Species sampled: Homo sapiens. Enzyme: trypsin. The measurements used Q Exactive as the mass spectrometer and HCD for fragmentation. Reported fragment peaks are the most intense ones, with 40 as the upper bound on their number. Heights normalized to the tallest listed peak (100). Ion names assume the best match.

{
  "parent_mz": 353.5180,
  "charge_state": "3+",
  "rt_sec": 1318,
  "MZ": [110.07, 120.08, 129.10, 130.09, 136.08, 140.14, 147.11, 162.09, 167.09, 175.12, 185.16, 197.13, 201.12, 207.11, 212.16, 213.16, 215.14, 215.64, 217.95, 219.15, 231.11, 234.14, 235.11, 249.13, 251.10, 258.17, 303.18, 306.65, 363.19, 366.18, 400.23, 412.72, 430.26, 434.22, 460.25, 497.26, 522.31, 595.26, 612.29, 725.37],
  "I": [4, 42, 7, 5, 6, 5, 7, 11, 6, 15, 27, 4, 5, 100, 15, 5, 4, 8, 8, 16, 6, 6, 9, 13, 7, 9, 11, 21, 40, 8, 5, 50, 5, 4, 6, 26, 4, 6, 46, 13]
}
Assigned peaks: a2 = 207.11, y6²⁺ = 412.72, y4 = 612.29, Imm-F = 120.08, y5²⁺ = 363.19, int(VI-CO) = 185.16, y3 = 497.26, y4²⁺ = 306.65, y1 = 175.12, y5 = 725.37, y3²⁺ = 249.13, y2 = 303.18, b2 = 235.11, y4-NH3 = 595.26, int(VI) = 213.16, Imm-H = 110.07
Assignment: SFVIDH[Carbamidomethyl]QR (probable, 90%)
Modifications: carbamidomethylation on H6
Formula: C46H71N15O14
Monoisotopic mass: 1057.5305 Da
Precursor error: +1.6 ppm
From protein: Serine palmitoyltransferase 1 (SPTLC1, O15269)
Position in protein: 322-329
Measured neutral mass: 1057.532 Da